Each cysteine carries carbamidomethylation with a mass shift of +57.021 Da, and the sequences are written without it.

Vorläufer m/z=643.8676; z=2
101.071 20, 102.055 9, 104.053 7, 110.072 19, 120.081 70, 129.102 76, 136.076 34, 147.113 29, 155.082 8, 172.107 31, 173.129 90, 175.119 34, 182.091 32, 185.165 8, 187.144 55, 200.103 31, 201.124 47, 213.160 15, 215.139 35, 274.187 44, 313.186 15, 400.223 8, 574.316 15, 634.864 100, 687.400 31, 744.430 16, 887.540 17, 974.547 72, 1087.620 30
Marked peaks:
| m/z | ion |
|---|---|
| 147.113 | y1 |
| 574.316 | y5 |
| 687.400 | y6 |
| 974.547 | y9 |
| 1087.620 | y10 |
| 200.103 | b2 |
| 313.186 | b3 |
| 400.223 | b4 |
| 129.102 | y1-H2O |
| 182.091 | b2-H2O |
| 101.071 | a1 |
| 172.107 | a2 |
| 634.864 | parent-H2O++ |
| 173.129 | int(LS-CO) |
| 201.124 | int(LS) |
| 102.055 | imm(E) |
Peptide call: QALSSLLENALK
Assignment confidence: 0.99
Alternatives: none
Chemical formula: C56H99N15O19
Calculated monoisotopic mass: 1285.7242 Da
Precursor mass error: -2.7 ppm
Matched intensity: 64%
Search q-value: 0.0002
From protein: histidine kinase (PP_4824, Q88DK1)
Location: 516-527
Protein's organism: Pseudomonas putida
Observed mass: 1285.721 Da

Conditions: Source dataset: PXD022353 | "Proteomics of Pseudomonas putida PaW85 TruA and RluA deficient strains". Organism: Pseudomonas putida KT2440. Sample conditions: strain: PaW85 (KT2440 isogenic); material: whole cells; genotype: truA deletion; medium: M9 glucose + casamino acids; time: mid-log phase. Digestion enzyme: trypsin. For these measurements the instrument was LTQ Orbitrap XL.